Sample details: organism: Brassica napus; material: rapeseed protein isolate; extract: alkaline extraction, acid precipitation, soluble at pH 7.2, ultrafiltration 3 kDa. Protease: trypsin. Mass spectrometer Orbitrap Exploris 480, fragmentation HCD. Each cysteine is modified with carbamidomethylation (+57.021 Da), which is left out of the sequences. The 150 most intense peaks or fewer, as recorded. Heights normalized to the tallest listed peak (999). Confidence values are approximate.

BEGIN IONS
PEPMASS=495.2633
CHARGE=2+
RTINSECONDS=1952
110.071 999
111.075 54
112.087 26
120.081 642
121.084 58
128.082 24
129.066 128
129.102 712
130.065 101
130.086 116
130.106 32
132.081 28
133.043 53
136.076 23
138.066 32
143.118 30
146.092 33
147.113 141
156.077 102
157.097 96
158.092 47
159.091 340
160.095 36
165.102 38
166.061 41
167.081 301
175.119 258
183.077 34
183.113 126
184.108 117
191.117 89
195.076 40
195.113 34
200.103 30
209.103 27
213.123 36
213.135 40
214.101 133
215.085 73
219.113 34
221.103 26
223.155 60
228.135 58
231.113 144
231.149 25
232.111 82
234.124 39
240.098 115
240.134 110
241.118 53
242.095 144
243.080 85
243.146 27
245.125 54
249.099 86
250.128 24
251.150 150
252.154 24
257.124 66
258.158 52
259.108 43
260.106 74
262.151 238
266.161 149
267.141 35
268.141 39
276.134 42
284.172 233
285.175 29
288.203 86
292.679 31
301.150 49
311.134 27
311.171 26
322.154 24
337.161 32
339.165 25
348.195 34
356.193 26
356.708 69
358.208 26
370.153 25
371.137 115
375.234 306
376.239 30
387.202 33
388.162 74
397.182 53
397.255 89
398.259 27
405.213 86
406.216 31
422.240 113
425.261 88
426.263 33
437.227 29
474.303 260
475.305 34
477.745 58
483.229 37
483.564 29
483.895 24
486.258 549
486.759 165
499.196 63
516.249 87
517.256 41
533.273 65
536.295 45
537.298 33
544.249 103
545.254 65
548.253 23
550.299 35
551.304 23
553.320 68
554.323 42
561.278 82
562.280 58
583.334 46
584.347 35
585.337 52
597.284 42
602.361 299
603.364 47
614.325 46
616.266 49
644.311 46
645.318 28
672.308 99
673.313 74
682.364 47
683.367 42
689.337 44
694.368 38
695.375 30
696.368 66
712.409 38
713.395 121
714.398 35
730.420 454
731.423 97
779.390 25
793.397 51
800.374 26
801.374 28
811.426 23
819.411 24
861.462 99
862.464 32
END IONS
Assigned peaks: 175.119 is y1 | 262.151 is y2 | 375.234 is y3 | 474.303 is y4 | 602.361 is y5 | 730.420 is y6 | 861.462 is y7 | 260.106 is b2 | 388.162 is b3 | 158.092 is y1-NH3 | 245.125 is y2-NH3 | 358.208 is y3-NH3 | 584.347 is y5-H2O | 585.337 is y5-NH3 | 292.679 is y5-H2O 2+ | 712.409 is y6-H2O | 713.395 is y6-NH3 | 356.708 is y6-H2O 2+ | 242.095 is b2-H2O | 243.080 is b2-NH3 | 370.153 is b3-H2O | 371.137 is b3-NH3 | 499.196 is b4-NH3 | 597.284 is b5-H2O | 232.111 is a2 | 486.258 is p-H2O 2+ | 356.193 is internal QQV | 112.087 is imm R-NH3 | 376.239 is y3 isotope | 475.305 is y4 isotope | 486.759 is p-H2O 2+ isotope | 603.364 is y5 isotope | 714.398 is y6-NH3 isotope | 731.423 is y6 isotope | 862.464 is y7 isotope
ID: QMQQVISR
Assignment confidence: confident, 99%
Modifications: none
Theoretical neutral mass: 988.5124 Da
Share of listed intensity explained: 31%
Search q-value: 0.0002
Observed mass: 988.512 Da